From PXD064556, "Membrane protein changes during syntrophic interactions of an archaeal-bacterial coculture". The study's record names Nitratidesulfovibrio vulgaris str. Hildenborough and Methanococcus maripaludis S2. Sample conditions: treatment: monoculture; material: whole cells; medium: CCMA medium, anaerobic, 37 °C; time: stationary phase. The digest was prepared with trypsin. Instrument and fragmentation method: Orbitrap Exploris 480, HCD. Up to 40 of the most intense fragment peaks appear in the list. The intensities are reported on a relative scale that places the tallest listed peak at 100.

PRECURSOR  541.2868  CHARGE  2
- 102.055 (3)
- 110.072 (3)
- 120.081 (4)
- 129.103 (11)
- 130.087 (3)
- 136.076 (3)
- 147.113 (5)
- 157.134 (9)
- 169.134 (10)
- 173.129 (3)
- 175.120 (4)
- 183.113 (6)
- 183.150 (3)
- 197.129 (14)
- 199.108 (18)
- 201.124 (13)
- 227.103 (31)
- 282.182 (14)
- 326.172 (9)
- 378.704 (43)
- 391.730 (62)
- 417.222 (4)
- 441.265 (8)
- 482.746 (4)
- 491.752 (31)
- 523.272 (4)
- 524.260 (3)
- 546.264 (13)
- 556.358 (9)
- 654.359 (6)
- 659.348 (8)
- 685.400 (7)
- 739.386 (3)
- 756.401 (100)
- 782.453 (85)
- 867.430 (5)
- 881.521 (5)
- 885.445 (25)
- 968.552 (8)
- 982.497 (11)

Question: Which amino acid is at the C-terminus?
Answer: R (arginine).

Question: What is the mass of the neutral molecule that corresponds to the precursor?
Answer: It comes to 1080.559 Da, via (m/z − 1.00728) × 2.

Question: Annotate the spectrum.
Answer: 175.120 is y1 +R | 417.222 is y3 +QN | 546.264 is y4 +E | 659.348 is y5 +I | 756.401 is y6 +P | 378.704 is y6(2+) | 885.445 is y7 +E | 982.497 is y8 +P | 491.752 is y8(2+) | 197.129 is b2 +VP | 326.172 is b3 +E | 867.430 is y7-H2O | 482.746 is y8-H2O(2+) | 169.134 is a2 | 199.108 is int PE-CO | 227.103 is int PE | 102.055 is imm(E)

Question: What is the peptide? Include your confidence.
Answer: {"VPEPIEQNR": "firm"}
Further peaks fit a co-eluting peptide: ISVPEGRPVK [z=2] - 147.113 is y1 | 201.124 is b2 | 556.358 is y5 | 685.400 is y6 | 782.453 is y7 | 881.521 is y8 | 968.552 is y9